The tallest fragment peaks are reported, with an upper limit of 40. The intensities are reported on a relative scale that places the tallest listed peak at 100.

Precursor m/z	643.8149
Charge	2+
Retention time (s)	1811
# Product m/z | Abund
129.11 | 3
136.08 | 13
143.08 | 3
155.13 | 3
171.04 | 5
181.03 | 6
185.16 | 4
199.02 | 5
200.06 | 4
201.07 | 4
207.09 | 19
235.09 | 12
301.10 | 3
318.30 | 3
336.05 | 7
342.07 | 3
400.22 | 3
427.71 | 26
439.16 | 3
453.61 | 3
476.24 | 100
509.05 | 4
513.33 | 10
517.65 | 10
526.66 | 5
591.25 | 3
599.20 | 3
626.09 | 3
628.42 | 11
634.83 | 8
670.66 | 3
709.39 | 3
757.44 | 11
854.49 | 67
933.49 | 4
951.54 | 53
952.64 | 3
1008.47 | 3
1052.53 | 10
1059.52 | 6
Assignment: AYTPPEDLQSR[+10.0083] [99%]
Modified residues: a heavy SILAC label on R11; Calculated monoisotopic mass: 1285.6178 Da; Precursor error: -2.0 ppm; Backbone bonds with an ion: 8 of 10; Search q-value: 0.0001; From protein: Large ribosomal subunit protein mL50 (MRPL50, Q8N5N7); Location: 59-69; Residues the ladder does not order: A1-Y2, Q9-S10
Peak identities: 136.08 [immonium Y] | 185.16 [y1] | 207.09 [a2] | 235.09 [b2] | 318.30 [b3-H2O] | 336.05 [b3] | 400.22 [y3] | 427.71 [y7++] | 476.24 [y8++] | 513.33 [y4] | 628.42 [y5] | 634.83 [parent-H2O++] | 757.44 [y6] | 854.49 [y7] | 933.49 [y8-H2O] | 951.54 [y8] | 952.64 [y8 isotope] | 1052.53 [y9]

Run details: The sample under study is from Homo sapiens. Conditions of this sample: strain: HEK293 Flp-In T-REx; material: whole cell lysate; medium: SILAC DMEM high glucose with 10% dialyzed FBS; time: 72 h after siRNA transfection; silac mix: TRABD siRNA versus non-targeting siRNA. Protease used: trypsin. Spectra were acquired by HCD fragmentation; the instrument was Orbitrap Ascend. Expect fragment mass errors of up to 0.5 m/z.